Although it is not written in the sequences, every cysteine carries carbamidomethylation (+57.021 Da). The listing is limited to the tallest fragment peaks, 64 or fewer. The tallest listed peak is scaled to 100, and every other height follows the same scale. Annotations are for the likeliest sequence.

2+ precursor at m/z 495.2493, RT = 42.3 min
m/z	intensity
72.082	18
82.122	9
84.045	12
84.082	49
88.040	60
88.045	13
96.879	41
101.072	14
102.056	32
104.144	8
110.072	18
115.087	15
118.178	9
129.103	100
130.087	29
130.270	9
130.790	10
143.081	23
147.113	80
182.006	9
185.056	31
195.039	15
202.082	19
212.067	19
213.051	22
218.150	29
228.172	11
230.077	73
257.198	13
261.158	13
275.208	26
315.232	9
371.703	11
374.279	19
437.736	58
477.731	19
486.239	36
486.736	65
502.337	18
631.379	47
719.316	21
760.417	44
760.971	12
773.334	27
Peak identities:
72.082 → immonium V
84.045 → immonium E-H2O
84.082 → immonium K-NH3
88.040 → a1
101.072 → immonium Q
102.056 → immonium E
129.103 → y1-H2O
130.087 → y1-NH3
147.113 → y1
202.082 → a2
212.067 → b2-H2O
213.051 → b2-NH3
228.172 → internal-VK
230.077 → b2
257.198 → y2-H2O
275.208 → y2
371.703 → y6-H2O++
374.279 → y3
437.736 → y7++
486.239 → precursor-H2O++
486.736 → precursor-NH3++
502.337 → y4
631.379 → y5
760.417 → y6
Rank 1: DNEEQVKK [99%]
Mods: none
Formula: C40H68N12O17
Matched intensity: 72%
Bonds covered: 7 of 7
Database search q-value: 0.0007
Species: Saccharomyces cerevisiae
Precursor neutral mass: 988.484 Da
Residues whose order the peaks leave open: none

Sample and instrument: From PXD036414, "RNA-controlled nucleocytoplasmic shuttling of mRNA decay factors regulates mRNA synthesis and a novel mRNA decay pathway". Sample species: Saccharomyces cerevisiae. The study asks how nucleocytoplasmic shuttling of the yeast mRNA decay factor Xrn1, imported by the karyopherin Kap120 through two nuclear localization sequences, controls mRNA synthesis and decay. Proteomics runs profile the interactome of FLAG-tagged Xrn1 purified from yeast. The sample: treatment: anti-FLAG pull-down (bait Xrn1-FLAG); extract: SDS-PAGE in-gel tryptic digest. Digestion of the proteins employed trypsin. Spectra were acquired by HCD fragmentation; the instrument was Q Exactive.